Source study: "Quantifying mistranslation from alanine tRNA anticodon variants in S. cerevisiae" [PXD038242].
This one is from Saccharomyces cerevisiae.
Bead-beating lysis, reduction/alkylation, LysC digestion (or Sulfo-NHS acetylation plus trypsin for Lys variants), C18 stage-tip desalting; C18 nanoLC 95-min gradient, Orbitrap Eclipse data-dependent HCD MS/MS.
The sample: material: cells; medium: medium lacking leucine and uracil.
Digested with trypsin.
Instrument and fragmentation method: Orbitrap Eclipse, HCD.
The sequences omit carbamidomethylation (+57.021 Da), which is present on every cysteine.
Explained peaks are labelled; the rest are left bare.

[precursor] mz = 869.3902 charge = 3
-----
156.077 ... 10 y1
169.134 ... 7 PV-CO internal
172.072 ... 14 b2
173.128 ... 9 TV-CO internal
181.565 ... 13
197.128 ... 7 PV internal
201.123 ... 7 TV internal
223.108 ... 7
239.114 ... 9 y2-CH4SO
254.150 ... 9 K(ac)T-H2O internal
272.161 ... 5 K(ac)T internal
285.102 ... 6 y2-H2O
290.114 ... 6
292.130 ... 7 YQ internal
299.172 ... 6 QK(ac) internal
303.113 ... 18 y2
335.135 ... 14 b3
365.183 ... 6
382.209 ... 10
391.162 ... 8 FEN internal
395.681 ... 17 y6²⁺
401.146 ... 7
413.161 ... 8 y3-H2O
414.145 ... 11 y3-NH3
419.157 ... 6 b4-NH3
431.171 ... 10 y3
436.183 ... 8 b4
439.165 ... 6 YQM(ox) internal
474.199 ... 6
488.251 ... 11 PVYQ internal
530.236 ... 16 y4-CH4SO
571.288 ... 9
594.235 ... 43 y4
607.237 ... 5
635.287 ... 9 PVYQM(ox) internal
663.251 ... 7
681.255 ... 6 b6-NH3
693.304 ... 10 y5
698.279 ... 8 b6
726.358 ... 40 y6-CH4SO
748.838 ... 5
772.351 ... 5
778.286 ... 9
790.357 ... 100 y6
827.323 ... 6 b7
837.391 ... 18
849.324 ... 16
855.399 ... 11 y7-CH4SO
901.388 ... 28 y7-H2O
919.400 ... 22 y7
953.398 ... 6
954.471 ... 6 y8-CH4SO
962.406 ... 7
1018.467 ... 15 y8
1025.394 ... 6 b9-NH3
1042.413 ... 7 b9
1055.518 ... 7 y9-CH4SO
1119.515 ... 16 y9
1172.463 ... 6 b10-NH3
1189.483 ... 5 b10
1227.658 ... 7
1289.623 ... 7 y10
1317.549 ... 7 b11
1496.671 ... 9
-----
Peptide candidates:
1. GNYTDFENTFQK(ac)TVEPVYQM(ox)H: 98%
PTMs: acetylation on K12 and oxidation on M20 | Chemical formula: C116H164N28O39S | Calculated mass: 2605.1431 Da | Bonds covered: 17 of 20